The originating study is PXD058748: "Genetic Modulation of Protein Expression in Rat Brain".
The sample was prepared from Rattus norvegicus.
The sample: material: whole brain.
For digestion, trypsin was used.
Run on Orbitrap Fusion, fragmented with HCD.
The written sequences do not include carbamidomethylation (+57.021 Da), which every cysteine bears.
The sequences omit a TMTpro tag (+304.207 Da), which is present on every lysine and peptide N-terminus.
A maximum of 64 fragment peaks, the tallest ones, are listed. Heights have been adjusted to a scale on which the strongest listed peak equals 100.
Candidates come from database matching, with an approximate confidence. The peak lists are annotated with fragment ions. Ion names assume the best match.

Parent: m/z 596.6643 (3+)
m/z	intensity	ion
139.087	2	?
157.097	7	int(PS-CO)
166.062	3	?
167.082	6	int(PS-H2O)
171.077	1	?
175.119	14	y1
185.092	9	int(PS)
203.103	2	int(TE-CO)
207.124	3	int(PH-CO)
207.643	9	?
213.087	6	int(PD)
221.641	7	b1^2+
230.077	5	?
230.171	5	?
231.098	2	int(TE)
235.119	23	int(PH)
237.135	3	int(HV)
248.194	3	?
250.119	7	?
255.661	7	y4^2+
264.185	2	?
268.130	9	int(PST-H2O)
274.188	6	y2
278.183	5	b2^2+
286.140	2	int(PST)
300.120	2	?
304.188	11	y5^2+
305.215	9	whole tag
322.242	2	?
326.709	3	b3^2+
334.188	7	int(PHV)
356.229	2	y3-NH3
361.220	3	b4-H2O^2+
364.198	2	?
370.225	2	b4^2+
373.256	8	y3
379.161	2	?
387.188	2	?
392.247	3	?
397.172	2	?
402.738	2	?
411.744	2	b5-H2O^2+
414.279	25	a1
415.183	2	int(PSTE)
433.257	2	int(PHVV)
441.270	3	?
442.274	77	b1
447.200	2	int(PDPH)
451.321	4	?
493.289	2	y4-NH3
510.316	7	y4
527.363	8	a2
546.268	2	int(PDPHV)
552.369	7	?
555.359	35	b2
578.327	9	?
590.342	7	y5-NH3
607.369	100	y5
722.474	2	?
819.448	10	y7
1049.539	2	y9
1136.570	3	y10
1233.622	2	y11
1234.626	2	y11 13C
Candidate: HLPSTEPDPHVVR 0.99
Modifications: only the fixed ones
Molecular formula: C73[13C]7H127N21[15N]2O23
Calculated monoisotopic mass: 1786.9651 Da
Share of listed intensity explained: 85%
Bonds covered: 10 of 12
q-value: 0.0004
Organism: Rattus norvegicus
Measured neutral mass: 1786.971 Da
Residues whose order the peaks leave open: T5-E6, P7-D8